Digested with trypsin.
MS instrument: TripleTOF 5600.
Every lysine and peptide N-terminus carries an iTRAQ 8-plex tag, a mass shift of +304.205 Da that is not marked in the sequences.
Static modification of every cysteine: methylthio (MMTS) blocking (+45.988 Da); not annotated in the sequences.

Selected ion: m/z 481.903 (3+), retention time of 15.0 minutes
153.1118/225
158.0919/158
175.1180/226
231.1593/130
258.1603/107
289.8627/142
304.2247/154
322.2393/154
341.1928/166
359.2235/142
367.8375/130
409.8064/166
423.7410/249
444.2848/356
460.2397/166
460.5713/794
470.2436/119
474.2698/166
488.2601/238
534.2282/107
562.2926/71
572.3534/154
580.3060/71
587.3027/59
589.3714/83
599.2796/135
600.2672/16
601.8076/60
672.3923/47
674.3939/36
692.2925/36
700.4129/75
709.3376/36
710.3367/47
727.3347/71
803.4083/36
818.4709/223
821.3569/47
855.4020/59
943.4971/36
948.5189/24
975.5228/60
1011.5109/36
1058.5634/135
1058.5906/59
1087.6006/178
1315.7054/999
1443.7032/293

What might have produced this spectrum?
#1 RQQEEM[Oxidation]M[Oxidation]R | high

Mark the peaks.
y1 175.1180
b1^2 231.1593
b2 589.3714
b3^2 359.2235
b4^2 423.7410
b5 975.5228
b5^2 488.2601
y1-NH3 158.0919
b2-NH3 572.3534
b3-NH3 700.4129
parent-CH4SO^3 460.5713
parent 1443.7032

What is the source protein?
Non-POU domain-containing octamer-binding protein (NONO, Q15233), residues 357 to 364.